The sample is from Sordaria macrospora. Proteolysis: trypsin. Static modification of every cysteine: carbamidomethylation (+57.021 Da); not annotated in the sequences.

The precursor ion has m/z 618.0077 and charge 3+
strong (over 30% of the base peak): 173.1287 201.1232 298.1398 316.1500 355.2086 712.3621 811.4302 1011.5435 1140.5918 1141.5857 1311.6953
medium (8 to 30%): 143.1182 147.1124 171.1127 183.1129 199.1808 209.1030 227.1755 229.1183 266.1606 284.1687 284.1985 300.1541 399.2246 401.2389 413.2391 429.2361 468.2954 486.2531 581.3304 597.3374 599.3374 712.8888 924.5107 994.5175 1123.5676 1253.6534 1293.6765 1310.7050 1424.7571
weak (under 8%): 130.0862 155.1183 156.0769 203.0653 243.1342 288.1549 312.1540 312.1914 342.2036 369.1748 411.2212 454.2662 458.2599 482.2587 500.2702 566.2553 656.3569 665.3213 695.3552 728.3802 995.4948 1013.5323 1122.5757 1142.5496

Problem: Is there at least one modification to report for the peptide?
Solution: None to report.

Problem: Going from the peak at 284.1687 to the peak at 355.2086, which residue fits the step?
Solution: Subtraction gives 71.0399, which matches the residue mass of alanine (A) (71.0371).

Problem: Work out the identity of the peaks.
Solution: b3 (316.15), y7 (811.43), y9 (1011.54), y6 (712.36), b2 (201.12), a2 (173.13), y10 isotope (1141.59), y10 (1140.59), b3-H2O (298.14), y3 (355.21), b4 (429.24), y12 (1310.71), a4 (401.24), y2 (284.17), y8 (924.51), y5 (597.34), LG internal (171.11), LG-CO internal (143.12), DI internal (229.12), DILG internal (399.22), y2-H2O (266.16), y10-NH3 (1123.57), b6 (599.34), IL internal (227.18), ILG internal (284.20), y9-NH3 (994.52), y1 (147.11), b6-H2O (581.33), AH internal (209.10), IL-CO internal (199.18), y4 (468.30), GLE internal (300.15), y12-NH3 (1293.68), LGLE internal (413.24), b2-H2O (183.11), y11 (1253.65), LE internal (243.13), y10-H2O (1122.58), b4-H2O (411.22), DIL internal (342.20), a3 (288.15), y1-NH3 (130.09), SD internal (203.07)

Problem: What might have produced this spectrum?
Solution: LSDILGLESLVDEIAHK - 0.99

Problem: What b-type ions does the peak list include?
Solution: b2, b3, b4 and b6.

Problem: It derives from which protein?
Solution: Catechol dioxygenase (SMACR_00655, A0A8S8ZV27), residues 78 to 94.

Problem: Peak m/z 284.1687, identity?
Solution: m/z 284.1687 is due to y2, that is, the last 2 residues (HK), charge 1+.

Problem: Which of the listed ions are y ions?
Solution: y1, y2, y3, y4, y5, y6, y7, y8, y9, y10, y11 and y12.